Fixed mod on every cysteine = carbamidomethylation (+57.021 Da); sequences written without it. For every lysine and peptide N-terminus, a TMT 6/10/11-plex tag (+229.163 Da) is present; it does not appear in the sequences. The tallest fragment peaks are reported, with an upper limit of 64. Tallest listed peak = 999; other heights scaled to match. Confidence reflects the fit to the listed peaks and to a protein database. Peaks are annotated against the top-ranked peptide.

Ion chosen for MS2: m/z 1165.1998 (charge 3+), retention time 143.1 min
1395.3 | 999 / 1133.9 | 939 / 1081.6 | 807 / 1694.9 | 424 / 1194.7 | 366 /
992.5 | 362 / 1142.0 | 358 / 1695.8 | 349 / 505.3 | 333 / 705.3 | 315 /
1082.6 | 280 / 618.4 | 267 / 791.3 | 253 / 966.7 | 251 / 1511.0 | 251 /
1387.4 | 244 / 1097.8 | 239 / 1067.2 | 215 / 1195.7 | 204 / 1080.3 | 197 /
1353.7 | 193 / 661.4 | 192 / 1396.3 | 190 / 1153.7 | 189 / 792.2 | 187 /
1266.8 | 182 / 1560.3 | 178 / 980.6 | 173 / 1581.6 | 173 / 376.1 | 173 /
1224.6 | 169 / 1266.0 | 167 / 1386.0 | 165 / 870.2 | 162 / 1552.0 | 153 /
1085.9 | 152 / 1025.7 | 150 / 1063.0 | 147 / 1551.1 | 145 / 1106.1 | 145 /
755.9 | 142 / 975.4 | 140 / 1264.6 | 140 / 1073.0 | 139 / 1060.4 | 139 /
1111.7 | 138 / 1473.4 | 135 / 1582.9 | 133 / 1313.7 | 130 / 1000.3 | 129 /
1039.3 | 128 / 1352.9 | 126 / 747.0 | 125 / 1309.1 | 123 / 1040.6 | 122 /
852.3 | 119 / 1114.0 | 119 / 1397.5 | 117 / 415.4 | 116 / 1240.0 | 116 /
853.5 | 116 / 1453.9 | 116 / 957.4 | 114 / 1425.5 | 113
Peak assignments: y1 at 376.1; y2 at 505.3; y3 at 618.4; y4 at 705.3; y5 at 852.3; y6 at 966.7; y7 at 1081.6; y8 at 1194.7; y9 at 1266.0; y10 at 1352.9; y11 at 1453.9; y15²⁺ at 957.4; y18²⁺ at 1114.0; y21²⁺ at 1309.1; b2 at 415.4; b4 at 661.4; b12 at 1581.6; b13 at 1694.9; b21²⁺ at 1264.6; b23²⁺ at 1395.3; b7-NH3 at 975.4; b7 or y16²⁺ at 992.5; y7+i at 1082.6; y8+i at 1195.7; b13+i at 1695.8
Leading candidate: NADMSEDM[Oxidation]QQDAIDCATSALDNFSIEK (0.95)
Calculated mass: 3492.5737 Da
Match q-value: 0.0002
Source protein: Dynein light chain LC6 (PAPYR_5706, A0ABQ8UJB2)
Position in protein: 10-36
Measured neutral mass: 3492.578 Da

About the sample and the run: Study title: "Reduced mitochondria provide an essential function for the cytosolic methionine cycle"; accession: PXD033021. In terms of species, the sample is from Paratrimastix pyriformis. Enzymatic digestion was performed using trypsin. The spectra come from Orbitrap Fusion, and fragmentation was by CID. Fragment m/z values are accurate only to about 0.5.